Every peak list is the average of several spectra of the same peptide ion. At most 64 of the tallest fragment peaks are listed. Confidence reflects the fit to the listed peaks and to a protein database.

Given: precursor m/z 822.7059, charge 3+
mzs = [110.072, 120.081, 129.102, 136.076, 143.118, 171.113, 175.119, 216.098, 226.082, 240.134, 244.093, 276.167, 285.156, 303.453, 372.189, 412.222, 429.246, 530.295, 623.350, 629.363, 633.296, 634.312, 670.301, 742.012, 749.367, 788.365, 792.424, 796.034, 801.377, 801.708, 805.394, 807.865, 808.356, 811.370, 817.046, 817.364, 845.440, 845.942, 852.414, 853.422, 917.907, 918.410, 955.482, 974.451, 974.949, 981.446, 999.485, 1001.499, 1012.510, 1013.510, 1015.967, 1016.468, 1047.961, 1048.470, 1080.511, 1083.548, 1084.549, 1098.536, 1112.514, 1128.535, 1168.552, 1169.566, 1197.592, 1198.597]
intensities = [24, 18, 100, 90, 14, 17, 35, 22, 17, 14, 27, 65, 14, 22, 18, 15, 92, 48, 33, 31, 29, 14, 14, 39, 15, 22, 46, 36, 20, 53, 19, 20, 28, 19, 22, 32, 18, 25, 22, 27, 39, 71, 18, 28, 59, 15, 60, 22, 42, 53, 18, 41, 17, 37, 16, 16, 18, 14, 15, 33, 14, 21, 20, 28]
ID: NEKM(+15.99)IGYSFDHEFNDTFTVR (prob. 99%)
Chemical formula: C109H156N28O36S
Matched intensity: 42%
Bonds covered: 9 of 19
Residues whose order the peaks leave open: N1-E2, G6-D10, F13-D15, T16-V19
Ions assigned: 175.119 (y1 +R), 623.350 (y5), 999.485 (y8 +FND), 1128.535 (y9 +E), 633.296 (y10(2+) +H), 917.907 (y15(2+)), 974.451 (y16(2+) +I), 1047.961 (y17(2+) +M(+15.99)), 244.093 (b2 +NE), 372.189 (b3 +K), 1015.967 (y17-64(2+)), 226.082 (b2-18), 216.098 (a2), 801.377 (precursor-64(3+)), 817.046 (precursor-17(3+)), 110.072 (imm(H)), 120.081 (imm(F)), 136.076 (imm(Y)), 801.708 (precursor-64(3+)+i), 918.410 (y15(2+)+i), 974.949 (y16(2+)+i), 1016.468 (y17-64(2+)+i), 1048.470 (y17(2+)+i)

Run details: Species: Escherichia coli. Ions fragmented via HCD.